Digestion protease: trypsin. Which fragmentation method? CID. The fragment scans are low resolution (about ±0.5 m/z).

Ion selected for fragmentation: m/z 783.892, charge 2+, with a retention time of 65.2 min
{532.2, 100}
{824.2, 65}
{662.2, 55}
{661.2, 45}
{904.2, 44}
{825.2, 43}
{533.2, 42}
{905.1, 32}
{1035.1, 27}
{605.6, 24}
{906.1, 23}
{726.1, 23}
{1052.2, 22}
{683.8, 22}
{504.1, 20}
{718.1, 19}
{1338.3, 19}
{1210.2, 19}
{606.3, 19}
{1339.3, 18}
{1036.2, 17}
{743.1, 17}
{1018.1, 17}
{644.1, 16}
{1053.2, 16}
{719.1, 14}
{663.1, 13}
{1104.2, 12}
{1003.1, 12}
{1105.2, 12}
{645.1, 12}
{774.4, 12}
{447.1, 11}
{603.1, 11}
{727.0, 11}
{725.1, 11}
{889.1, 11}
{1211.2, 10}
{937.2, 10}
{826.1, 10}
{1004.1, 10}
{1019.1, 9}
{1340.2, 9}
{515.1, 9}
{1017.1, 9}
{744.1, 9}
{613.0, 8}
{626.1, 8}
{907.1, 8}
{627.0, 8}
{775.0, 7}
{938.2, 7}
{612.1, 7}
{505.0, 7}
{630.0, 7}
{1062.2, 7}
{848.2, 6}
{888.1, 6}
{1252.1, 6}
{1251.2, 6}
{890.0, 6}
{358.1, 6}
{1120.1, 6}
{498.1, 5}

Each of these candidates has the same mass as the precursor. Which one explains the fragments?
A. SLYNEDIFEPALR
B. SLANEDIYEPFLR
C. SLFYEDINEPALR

Candidate B, SLANEDIYEPFLR. b and y ions matched to peaks: 1 for A, 11 for B and 1 for C.

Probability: 99%
Assigned peaks:
* 532.2 = y4
* 824.2 = y6
* 661.2 = y5
* 825.2 = y6 isotope
* 533.2 = y4 isotope
* 1035.1 = b9
* 726.1 = b7-NH3
* 1052.2 = y8
* 683.8 = y11^2+
* 1036.2 = b9 isotope
* 743.1 = b7
* 1018.1 = b9-NH3
* 644.1 = y5-NH3
* 1053.2 = y8 isotope
* 727.0 = b7-NH3 isotope
* 725.1 = b7-H2O
* 889.1 = b8-NH3
* 937.2 = y7
* 1019.1 = b9-NH3 isotope
* 515.1 = b5
* 1017.1 = b9-H2O
* 744.1 = b7 isotope
* 613.0 = b6-NH3
* 938.2 = y7 isotope
* 612.1 = b6-H2O
* 630.0 = b6
* 888.1 = b8-H2O
* 890.0 = b8-NH3 isotope
* 358.1 = a4
* 498.1 = b5-NH3